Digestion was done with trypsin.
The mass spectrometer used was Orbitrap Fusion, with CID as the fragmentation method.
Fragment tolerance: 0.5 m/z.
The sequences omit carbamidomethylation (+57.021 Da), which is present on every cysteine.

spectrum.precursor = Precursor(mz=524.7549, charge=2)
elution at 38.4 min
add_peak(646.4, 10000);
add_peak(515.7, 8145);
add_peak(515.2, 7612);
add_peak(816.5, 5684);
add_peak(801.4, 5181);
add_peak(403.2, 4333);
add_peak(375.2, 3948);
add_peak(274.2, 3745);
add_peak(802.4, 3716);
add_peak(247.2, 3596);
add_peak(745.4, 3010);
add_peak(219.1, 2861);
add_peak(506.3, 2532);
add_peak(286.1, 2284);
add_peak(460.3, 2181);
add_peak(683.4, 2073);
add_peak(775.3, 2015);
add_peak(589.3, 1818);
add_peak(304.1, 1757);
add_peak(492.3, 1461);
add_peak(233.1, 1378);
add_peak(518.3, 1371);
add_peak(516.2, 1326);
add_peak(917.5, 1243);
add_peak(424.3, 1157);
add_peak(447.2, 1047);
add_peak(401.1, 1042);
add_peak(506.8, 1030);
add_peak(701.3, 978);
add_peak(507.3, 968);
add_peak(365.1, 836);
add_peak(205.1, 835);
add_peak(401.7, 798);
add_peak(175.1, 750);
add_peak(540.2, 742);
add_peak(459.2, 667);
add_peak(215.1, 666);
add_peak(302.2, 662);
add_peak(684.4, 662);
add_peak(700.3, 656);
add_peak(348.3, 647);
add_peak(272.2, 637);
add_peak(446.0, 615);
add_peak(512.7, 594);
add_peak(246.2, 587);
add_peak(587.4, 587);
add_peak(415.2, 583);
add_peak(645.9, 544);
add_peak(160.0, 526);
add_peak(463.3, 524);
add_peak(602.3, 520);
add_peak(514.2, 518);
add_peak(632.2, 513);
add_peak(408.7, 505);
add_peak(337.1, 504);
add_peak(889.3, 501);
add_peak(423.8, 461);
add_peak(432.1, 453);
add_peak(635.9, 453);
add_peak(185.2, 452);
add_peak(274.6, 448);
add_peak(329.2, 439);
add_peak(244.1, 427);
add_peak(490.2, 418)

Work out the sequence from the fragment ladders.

With a charge of 2+, the precursor at m/z 524.7549 amounts to 1047.495 Da as a neutral molecule.

y ladder (C-terminus first), start = water + proton (19.018):
y1 175.1: +156.1 = R
y2 274.2: +99.1 = V
y 646.4: +372.2 = maybe W + W
y 745.4: +99.0 = V
y 816.5: +71.1 = A
y 917.5: +101.0 = T
The whole peptide (MH+) lies 131.0 above the last y ion, matching M

With a proton (1.007) as the starting point, the b ladder from the N-terminus reads:
b2 233.1: +232.1 = a gap that fits M + T (order open)
b3 304.1: +71.0 = A
b4 403.2: +99.1 = V
b 775.3: +372.1 = maybe W + W
Remaining mass between the last b ion and MH+ - H2O: 255.2 = a gap that fits R + V (order open)

The steps fix MTAV<372.1>VR, where a mass stands for residues that they leave open.

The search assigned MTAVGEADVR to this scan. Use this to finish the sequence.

Gap 372.1 -> GEAD (372.128)
Whole peptide: calculated 1047.502 Da, measured 1047.495.

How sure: secure
Annotated peaks: {"y_6": 646.4, "prec-H2O++": 515.7, "y_8": 816.5, "b_4": 403.2, "a_4": 375.2, "y_2": 274.2, "y_7": 745.4, "b_3-H2O": 286.1, "y_4 or b_5": 460.3, "b_8": 775.3, "y_5 or b_6": 589.3, "b_3": 304.1, "b_2": 233.1, "y_9": 917.5, "a_2": 205.1, "y_1": 175.1, "b_2-H2O": 215.1, "y_8++": 408.7}